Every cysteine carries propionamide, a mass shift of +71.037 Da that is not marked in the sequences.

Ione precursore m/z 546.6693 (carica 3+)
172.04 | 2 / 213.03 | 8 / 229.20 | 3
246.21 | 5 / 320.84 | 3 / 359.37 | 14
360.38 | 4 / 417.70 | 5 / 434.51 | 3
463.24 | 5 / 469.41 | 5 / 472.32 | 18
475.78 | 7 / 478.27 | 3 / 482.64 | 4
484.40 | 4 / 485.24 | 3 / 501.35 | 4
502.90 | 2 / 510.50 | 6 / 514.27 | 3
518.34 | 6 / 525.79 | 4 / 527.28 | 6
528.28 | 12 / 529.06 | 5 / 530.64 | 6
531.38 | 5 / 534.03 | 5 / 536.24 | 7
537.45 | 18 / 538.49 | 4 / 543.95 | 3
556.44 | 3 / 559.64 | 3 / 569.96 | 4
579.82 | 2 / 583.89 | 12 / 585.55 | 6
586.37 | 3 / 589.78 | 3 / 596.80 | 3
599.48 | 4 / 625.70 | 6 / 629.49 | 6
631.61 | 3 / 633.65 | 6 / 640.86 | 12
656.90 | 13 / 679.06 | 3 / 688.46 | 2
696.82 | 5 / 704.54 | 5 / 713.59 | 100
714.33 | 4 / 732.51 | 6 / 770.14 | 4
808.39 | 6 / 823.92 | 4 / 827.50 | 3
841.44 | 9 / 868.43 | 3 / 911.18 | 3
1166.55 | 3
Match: VILN(deam)GLGKDAALIIAR 0.95
Calculated monoisotopic mass: 1636.9876 Da; Protein: GGGtGRT protein (CPZ25_016665, A0A4V1GMD3); Observed mass: 1636.986 Da
Peaks accounted for:
ion	m/z
y14^2	713.59
y4	472.32
y3	359.37
y13^2	656.90
b13^2	640.86
b12^2	583.89
b15^2	732.51
y5	585.55
y2	246.21
y12^2	599.48
y3+i	360.38
y15^2	770.14
y5+i	586.37

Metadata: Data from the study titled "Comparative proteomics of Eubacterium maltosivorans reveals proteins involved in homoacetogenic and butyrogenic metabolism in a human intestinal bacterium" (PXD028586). The sample material stems from Eubacterium maltosivorans. Conditions of this sample: material: cells; time: late exponential phase. Protease used: trypsin. Instrument = LTQ Orbitrap; fragmentation = CID. Expect fragment mass errors of up to 0.5 m/z.